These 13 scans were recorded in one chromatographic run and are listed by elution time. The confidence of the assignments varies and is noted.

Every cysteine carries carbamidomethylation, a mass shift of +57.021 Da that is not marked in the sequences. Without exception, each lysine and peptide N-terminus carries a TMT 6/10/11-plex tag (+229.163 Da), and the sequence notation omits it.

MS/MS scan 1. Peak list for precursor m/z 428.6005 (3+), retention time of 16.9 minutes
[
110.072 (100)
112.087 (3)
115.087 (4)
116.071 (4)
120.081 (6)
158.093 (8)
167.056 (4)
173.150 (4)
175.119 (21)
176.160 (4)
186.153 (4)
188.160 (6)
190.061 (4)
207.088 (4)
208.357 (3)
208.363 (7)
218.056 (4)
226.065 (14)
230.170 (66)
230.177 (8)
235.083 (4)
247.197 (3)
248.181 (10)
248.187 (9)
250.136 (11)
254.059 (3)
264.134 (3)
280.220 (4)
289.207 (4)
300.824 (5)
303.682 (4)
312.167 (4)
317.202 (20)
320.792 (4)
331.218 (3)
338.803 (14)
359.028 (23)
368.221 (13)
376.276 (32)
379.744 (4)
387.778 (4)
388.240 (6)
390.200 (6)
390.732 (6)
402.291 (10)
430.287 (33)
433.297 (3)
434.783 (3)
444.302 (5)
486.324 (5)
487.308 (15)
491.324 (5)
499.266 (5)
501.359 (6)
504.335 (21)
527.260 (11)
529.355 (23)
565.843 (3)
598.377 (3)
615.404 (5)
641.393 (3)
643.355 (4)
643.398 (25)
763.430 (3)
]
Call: SLVNHQK
Posterior probability: 90%
Residues whose order the peaks leave open: none
Peaks accounted for: 376.276 y1, 504.335 y2, 641.393 y3, 317.202 b1, 430.287 b2, 529.355 b3, 643.398 b4, 390.732 b5++, 486.324 y2-H2O, 487.308 y2-NH3, 763.430 b5-NH3, 289.207 a1, 402.291 a2, 501.359 a3, 615.404 a4, 110.072 H immonium, 230.170 intact tag

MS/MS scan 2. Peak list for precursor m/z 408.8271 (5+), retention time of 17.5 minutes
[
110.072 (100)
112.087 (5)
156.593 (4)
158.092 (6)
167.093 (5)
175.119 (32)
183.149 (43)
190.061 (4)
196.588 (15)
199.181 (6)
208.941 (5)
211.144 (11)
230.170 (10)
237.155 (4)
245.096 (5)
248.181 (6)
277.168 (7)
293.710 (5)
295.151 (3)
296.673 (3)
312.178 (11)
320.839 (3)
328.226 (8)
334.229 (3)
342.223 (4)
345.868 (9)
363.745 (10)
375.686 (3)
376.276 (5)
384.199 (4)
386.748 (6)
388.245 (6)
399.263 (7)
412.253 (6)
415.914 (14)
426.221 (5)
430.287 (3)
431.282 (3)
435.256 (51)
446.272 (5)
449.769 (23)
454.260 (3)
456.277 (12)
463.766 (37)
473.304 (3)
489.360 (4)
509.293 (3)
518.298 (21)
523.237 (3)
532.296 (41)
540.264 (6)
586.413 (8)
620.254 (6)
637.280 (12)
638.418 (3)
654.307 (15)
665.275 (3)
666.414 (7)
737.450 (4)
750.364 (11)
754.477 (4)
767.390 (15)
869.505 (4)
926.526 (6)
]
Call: unassigned

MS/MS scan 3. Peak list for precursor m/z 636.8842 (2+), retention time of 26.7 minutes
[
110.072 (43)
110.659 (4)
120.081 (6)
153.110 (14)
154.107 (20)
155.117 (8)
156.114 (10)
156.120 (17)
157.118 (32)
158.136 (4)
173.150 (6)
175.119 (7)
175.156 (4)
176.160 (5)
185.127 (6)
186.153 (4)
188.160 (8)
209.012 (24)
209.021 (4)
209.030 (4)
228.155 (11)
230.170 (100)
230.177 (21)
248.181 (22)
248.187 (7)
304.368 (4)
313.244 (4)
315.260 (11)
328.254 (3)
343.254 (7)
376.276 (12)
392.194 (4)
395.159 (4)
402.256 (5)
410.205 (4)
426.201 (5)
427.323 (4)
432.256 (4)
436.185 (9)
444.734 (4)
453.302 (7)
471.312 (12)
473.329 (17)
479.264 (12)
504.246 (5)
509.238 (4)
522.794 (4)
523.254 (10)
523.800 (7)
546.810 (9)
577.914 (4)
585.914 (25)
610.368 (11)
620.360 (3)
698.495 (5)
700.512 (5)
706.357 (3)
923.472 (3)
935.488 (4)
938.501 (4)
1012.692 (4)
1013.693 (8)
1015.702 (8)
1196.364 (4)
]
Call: unknown

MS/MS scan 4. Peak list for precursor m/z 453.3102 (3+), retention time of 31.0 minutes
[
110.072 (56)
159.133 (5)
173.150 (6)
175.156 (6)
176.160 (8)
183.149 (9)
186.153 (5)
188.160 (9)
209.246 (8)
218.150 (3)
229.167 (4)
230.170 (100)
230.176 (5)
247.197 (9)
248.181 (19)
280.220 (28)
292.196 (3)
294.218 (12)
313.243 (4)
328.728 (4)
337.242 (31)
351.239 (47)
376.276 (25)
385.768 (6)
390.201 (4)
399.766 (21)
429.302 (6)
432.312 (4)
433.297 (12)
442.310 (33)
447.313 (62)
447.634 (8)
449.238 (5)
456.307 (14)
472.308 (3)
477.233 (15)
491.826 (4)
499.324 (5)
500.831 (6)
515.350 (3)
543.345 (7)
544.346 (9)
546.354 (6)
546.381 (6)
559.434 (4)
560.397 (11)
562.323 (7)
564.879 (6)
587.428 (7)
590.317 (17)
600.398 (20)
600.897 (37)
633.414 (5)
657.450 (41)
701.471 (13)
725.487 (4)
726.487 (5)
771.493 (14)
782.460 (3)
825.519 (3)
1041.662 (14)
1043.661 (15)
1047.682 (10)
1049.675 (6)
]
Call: unknown

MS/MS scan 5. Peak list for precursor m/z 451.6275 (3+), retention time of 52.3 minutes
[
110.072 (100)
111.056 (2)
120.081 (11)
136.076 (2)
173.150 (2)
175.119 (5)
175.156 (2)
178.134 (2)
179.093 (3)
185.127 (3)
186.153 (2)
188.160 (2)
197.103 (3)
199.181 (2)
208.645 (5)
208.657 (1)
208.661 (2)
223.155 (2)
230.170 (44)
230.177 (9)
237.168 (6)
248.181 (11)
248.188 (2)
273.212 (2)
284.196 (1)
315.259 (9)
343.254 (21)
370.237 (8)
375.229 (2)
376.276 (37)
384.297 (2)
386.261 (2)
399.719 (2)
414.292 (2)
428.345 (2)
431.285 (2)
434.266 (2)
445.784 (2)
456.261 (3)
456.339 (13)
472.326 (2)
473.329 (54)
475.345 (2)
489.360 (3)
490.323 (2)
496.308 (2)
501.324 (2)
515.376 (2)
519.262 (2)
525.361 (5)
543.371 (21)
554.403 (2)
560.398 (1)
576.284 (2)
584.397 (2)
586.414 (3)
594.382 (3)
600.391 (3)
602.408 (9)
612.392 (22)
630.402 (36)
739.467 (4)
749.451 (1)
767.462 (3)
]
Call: IISSHLPK
Posterior probability: 90%
Residues whose order the peaks leave open: none
Peaks accounted for: 376.276 y1, 473.329 y2, 237.168 y2++, 586.414 y3, 343.254 b1, 456.339 b2, 543.371 b3, 630.402 b4, 767.462 b5, 525.361 b3-H2O, 612.392 b4-H2O, 749.451 b5-H2O, 375.229 b5-H2O++, 315.259 a1, 428.345 a2, 515.376 a3, 602.408 a4, 739.467 a5, 110.072 H immonium, 230.170 intact tag

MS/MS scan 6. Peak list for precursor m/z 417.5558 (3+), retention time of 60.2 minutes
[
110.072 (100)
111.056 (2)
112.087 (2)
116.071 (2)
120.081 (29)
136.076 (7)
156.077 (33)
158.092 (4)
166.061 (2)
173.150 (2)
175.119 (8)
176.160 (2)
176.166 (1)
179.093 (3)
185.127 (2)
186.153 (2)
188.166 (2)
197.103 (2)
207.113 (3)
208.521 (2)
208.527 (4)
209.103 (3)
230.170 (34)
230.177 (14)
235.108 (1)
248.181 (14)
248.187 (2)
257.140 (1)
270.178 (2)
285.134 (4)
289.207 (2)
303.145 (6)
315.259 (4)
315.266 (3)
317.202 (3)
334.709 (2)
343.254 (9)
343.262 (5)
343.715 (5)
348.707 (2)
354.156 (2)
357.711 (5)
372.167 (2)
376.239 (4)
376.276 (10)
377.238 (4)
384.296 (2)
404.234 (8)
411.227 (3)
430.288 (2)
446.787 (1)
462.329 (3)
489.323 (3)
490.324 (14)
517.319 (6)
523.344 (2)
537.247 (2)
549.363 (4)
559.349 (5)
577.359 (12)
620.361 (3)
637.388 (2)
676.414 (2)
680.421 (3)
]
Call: LFSHNM[Oxidation]TR
Posterior probability: 45%
Peaks accounted for: 175.119 y1, 537.247 y4, 343.254 b1, 490.324 b2, 577.359 b3, 357.711 b4++, 158.092 y1-NH3, 372.167 y6-H2O++, 559.349 b3-H2O, 348.707 b4-H2O++, 315.259 a1, 462.329 a2, 549.363 a3, 207.113 internal FS-CO, 235.108 internal FS, 110.072 H immonium, 112.087 R-NH3 immonium, 120.081 F immonium, 230.170 intact tag

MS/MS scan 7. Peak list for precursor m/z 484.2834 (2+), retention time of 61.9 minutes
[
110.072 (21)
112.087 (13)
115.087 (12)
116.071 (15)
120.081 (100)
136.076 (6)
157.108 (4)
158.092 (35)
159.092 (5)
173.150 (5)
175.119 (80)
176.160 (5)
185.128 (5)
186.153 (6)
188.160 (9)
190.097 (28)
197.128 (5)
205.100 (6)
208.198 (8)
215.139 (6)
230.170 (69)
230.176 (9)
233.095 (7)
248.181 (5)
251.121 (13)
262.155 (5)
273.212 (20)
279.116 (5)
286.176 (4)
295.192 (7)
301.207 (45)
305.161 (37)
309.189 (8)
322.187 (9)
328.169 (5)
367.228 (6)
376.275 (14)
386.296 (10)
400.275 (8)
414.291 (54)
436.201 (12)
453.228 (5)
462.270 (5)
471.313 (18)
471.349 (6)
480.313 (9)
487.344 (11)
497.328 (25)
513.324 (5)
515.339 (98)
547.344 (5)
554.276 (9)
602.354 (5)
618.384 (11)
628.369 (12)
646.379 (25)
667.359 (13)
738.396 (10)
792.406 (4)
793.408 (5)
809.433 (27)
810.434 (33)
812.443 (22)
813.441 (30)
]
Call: none found

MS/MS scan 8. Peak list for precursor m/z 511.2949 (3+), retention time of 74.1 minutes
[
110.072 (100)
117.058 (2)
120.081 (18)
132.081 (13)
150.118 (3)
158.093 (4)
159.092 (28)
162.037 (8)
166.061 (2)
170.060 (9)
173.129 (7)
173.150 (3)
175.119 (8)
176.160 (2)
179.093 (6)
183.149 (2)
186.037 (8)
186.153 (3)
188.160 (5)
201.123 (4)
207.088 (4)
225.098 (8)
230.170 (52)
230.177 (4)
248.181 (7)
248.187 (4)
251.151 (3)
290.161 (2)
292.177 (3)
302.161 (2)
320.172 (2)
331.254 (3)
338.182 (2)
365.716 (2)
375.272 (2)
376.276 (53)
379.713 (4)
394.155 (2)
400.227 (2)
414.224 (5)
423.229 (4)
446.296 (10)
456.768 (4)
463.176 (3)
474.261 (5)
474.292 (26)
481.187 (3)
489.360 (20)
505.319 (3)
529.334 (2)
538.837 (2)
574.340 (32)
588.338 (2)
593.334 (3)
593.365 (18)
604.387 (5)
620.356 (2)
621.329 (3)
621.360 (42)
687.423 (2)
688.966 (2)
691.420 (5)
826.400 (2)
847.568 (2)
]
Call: no peptide assigned

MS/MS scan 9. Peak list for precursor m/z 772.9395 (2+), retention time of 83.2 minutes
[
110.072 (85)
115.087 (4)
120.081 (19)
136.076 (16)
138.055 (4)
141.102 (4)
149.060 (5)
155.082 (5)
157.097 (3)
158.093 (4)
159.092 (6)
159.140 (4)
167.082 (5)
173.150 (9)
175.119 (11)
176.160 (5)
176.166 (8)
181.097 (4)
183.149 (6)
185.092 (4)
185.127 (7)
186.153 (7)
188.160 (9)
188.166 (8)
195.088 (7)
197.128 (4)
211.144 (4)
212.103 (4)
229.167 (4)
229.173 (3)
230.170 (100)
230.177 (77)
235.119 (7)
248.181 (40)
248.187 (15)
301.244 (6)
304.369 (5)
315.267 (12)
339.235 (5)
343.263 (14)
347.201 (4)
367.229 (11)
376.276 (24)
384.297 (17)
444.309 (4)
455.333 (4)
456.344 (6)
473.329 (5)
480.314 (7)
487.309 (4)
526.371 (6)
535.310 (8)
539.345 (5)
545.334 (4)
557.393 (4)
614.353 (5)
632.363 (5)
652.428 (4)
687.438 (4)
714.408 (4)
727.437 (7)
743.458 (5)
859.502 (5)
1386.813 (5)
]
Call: no peptide assigned

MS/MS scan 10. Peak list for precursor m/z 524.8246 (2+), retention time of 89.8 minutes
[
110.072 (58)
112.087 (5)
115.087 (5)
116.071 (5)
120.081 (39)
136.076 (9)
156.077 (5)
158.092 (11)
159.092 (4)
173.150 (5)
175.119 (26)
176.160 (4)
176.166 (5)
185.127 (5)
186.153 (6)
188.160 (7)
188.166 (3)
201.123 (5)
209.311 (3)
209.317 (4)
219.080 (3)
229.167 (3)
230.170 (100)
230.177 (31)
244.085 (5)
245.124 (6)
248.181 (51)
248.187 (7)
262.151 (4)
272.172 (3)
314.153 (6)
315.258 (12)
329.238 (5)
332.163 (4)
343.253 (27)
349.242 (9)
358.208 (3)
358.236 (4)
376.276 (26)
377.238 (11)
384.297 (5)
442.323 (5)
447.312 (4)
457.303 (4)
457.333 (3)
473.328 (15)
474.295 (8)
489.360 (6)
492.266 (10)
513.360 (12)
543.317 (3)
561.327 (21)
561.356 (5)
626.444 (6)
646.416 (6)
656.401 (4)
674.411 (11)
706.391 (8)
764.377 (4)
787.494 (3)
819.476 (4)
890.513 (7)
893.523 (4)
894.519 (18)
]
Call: IMSLLSR
Posterior probability: 85%
Residues whose order the peaks leave open: none
Peaks accounted for: 175.119 y1, 262.151 y2, 706.391 y6, 343.253 b1, 474.295 b2, 561.327 b3, 674.411 b4, 787.494 b5, 158.092 y1-NH3, 245.124 y2-NH3, 358.208 y3-NH3, 543.317 b3-H2O, 656.401 b4-H2O, 315.258 a1, 646.416 a4, 314.153 internal MSL-H2O, 332.163 internal MSL, 112.087 R-NH3 immonium, 230.170 intact tag

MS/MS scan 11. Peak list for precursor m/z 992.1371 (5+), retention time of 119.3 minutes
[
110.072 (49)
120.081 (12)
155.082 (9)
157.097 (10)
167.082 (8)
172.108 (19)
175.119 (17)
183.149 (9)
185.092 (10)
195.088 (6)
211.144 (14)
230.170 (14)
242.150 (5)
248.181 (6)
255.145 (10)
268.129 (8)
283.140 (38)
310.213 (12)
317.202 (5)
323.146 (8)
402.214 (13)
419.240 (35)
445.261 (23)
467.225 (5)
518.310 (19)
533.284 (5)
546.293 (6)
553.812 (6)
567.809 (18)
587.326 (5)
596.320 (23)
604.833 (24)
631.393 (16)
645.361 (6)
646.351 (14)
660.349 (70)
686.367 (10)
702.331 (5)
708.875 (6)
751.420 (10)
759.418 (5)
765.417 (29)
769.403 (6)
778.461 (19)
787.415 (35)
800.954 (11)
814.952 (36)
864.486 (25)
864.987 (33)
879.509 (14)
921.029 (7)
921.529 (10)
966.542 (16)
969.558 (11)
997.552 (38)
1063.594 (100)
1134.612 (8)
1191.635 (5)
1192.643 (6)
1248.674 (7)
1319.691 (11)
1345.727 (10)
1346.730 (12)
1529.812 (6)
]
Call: no peptide assigned

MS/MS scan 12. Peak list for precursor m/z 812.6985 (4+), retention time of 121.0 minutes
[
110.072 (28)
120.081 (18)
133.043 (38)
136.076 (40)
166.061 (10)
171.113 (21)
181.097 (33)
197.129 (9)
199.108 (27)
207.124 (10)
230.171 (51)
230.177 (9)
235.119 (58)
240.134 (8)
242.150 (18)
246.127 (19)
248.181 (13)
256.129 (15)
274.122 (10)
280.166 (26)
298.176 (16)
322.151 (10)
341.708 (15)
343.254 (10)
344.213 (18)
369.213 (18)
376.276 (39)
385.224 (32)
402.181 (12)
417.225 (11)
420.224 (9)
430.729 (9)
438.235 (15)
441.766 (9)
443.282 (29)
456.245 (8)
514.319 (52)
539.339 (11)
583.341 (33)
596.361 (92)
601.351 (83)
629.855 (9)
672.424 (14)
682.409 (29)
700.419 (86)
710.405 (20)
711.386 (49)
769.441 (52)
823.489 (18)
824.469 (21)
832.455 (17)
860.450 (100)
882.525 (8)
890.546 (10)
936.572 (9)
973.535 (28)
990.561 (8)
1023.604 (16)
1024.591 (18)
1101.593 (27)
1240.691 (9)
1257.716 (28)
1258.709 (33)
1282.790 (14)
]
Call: unassigned

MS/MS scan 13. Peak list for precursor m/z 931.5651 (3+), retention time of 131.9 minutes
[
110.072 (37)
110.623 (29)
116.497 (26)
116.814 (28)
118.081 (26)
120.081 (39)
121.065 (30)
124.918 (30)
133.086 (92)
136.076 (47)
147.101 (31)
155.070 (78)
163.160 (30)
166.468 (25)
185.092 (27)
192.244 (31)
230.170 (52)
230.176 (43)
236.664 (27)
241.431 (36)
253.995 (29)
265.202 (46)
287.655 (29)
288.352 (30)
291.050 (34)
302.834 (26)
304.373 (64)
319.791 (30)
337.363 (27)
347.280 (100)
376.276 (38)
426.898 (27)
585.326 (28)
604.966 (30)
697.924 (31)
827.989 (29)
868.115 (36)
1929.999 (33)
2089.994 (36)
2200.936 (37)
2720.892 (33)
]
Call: none found

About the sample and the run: Sample origin: Homo sapiens. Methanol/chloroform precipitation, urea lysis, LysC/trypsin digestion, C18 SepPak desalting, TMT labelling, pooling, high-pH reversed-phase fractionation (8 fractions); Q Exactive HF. Experimental condition: run type: fraction series; material: cells; fraction: 8. Enzymatic digestion was performed using trypsin. MS instrument: Q Exactive HF | fragmentation: HCD.